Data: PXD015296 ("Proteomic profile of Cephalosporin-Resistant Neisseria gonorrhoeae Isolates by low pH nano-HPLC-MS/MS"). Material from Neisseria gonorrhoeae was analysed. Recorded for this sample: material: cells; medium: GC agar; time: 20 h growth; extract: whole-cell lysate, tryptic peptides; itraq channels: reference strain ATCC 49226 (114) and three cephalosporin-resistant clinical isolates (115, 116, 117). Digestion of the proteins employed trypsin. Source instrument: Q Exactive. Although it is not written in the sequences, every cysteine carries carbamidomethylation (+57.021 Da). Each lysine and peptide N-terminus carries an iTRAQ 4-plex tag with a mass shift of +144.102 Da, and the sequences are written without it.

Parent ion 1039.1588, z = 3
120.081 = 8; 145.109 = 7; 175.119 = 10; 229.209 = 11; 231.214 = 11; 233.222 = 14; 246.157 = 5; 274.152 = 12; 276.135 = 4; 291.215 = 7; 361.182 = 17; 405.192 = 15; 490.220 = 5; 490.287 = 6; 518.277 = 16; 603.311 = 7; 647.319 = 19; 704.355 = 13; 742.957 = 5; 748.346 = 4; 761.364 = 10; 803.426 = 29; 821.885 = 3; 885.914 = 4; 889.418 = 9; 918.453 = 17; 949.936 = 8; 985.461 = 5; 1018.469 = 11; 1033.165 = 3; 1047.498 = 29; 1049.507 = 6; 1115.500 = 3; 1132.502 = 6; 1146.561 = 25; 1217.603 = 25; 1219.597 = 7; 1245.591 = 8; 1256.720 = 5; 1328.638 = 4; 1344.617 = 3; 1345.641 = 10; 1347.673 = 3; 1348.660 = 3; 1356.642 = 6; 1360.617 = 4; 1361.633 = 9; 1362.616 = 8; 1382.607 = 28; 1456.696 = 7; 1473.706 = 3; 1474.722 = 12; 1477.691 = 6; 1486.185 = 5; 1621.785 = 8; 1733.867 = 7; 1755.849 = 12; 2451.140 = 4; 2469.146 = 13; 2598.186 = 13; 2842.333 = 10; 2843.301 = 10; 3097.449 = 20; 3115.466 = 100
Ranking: no peptide assigned
Neutral mass: 3114.455 Da